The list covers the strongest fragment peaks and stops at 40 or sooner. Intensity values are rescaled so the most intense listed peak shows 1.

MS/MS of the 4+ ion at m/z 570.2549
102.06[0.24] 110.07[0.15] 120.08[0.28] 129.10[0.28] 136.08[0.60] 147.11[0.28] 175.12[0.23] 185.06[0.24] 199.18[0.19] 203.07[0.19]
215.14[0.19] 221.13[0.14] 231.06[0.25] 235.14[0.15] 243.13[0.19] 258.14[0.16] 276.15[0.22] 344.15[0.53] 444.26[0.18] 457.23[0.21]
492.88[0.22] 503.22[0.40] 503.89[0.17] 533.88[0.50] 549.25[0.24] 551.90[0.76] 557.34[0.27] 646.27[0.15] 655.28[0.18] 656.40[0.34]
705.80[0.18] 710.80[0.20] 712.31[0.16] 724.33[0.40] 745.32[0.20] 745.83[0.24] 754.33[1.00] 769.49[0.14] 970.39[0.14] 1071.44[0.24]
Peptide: DDIIENAPTTHTEEYSGEEK
Conf.: 99%
PTMs: none | Precursor mass error: -0.7 ppm | Backbone bonds with an ion: 12 of 19 | Protein: Protein arginine N-methyltransferase 5 (PRMT5, O14744) | Order taken from the database: E5-A7, T10-H11, S16-E18
Matched peaks: Imm-E at 102.06 | Imm-H at 110.07 | y1-H2O at 129.10 | Imm-Y at 136.08 | y1 at 147.11 | a2 at 203.07 | int. IE-CO at 215.14 | b2 at 231.06 | int. IE at 243.13 | y2-H2O at 258.14 | y2 at 276.15 | b3 at 344.15 | b4 at 457.23 | y13^3 at 503.22 | y5 at 549.25 | y11-H2O^2 at 646.27 | y11^2 at 655.28 | y12^2 at 705.80 | y6 at 712.31 | y13-H2O^2 at 745.32 | y13^2 at 754.33 | y8 at 970.39 | y9 at 1071.44

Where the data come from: Origin (species): Homo sapiens. Sample details: material: colorectal tissue, microdissected cells (FFPE); clinical group: cancer. The proteins were cleaved with trypsin. The peptide ions were fragmented by HCD.